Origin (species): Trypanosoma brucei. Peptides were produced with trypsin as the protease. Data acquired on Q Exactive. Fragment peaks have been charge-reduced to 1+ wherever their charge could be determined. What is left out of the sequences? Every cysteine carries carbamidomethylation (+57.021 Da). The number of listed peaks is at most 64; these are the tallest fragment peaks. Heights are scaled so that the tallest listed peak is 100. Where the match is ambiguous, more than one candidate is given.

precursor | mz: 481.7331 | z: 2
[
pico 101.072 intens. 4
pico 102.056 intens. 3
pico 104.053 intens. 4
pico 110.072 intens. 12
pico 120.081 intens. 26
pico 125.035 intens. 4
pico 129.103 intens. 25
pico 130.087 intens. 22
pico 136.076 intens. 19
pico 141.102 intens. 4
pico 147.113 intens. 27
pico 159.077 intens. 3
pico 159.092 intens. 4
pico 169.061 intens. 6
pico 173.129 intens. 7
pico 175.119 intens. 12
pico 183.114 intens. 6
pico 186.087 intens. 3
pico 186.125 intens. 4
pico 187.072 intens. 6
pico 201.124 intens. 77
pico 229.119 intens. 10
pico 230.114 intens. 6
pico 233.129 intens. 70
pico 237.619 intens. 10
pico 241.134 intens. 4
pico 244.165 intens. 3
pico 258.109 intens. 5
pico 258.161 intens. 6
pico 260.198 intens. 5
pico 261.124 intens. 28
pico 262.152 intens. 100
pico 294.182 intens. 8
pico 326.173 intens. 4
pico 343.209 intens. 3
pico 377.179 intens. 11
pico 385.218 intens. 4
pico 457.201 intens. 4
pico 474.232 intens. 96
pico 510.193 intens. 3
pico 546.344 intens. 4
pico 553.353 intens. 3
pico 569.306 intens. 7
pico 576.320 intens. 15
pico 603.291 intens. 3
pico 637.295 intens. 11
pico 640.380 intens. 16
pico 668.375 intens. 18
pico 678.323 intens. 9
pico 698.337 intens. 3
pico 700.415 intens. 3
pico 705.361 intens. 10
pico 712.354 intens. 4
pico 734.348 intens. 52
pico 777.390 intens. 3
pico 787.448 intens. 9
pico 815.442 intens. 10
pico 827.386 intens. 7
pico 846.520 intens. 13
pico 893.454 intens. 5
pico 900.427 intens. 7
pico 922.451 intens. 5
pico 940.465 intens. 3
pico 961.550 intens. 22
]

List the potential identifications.
1) DLPYPN[Deamidated]SR (very high, 99%)

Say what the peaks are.
175.119 (y1+), 262.152 (y2+), 377.179 (y3+), 474.232 (y4+), 237.619 (y4++), 637.295 (y5+), 734.348 (y6+), 229.119 (b2+), 326.173 (b3+), 457.201 (y4-NH3+), 201.124 (a2+), 233.129 (int. PY-CO), 261.124 (int. PY), 136.076 (imm Y)

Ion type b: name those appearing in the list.
b2 and b3.